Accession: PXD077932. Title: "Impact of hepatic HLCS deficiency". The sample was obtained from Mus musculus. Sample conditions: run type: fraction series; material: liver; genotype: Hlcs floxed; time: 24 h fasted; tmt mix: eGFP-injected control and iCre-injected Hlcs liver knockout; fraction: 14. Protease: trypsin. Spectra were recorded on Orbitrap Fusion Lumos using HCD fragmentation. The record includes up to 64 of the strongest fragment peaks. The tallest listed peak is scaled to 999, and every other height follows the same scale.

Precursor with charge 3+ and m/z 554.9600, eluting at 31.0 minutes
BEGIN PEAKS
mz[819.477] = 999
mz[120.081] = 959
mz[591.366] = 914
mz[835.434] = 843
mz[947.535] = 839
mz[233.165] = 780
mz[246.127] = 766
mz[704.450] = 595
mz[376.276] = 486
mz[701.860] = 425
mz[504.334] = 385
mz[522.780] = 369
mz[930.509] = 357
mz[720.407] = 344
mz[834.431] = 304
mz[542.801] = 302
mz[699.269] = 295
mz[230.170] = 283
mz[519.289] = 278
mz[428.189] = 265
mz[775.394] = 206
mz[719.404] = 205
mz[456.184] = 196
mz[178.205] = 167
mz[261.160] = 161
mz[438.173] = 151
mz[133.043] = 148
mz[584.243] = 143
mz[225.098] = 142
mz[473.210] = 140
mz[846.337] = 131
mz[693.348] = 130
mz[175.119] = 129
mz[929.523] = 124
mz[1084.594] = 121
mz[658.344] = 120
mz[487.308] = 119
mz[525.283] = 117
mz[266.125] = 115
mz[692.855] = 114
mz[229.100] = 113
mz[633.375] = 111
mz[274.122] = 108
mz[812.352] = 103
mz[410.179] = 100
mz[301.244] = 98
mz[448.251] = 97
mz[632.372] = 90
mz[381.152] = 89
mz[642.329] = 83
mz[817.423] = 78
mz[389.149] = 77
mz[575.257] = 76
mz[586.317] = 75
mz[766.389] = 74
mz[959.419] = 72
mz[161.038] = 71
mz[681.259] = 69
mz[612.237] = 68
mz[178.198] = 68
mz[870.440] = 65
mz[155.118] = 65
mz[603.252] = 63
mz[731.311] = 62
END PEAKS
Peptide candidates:
* IFSGSSHQDLSQK[TMT6plex] (possible, 50%)
* LFSGSSHQDLSQK[TMT6plex] (possible, 50%)
Measured neutral mass: 1661.858 Da
Peaks accounted for, assuming the first: 376.276 y1, 504.334 y2, 591.366 y3, 704.450 y4, 819.477 y5, 947.535 y6, 1084.594 y7, 542.801 y7(2+), 586.317 y8(2+), 658.344 y10(2+), 701.860 y11(2+), 775.394 y12(2+), 261.160 b2, 959.419 b9, 487.308 y2-NH3, 929.523 y6-H2O, 930.509 y6-NH3, 692.855 y11-H2O(2+), 693.348 y11-NH3(2+), 766.389 y12-H2O(2+), 233.165 a2, 225.098 int. SH, 266.125 int. HQ, 381.152 int. HQD, 120.081 Imm-F, 230.170 tag ion